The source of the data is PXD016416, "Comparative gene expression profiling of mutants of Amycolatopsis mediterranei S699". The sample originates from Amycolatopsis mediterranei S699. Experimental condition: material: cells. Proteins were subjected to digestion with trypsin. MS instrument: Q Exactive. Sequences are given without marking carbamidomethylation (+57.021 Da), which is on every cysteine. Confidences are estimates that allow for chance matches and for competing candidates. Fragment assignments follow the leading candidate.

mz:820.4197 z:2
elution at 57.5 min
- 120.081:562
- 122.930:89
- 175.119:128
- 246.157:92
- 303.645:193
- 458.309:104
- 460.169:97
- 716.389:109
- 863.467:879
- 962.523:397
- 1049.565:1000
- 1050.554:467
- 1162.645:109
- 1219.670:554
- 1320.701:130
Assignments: 175.119 y1, 246.157 y2, 458.309 y4, 716.389 y6, 863.467 y7, 962.523 y8, 1049.565 y9, 1162.645 y10, 1219.670 y11, 1320.701 y12, 120.081 imm(F)
Best hit: GDFTGLSVFEEVLAR, probability 0.99
Mods: none; Molecular formula: C74H114N18O24; Calculated mass: 1638.8253 Da; Intensity explained: 83%; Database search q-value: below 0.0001; Species: Amycolatopsis mediterranei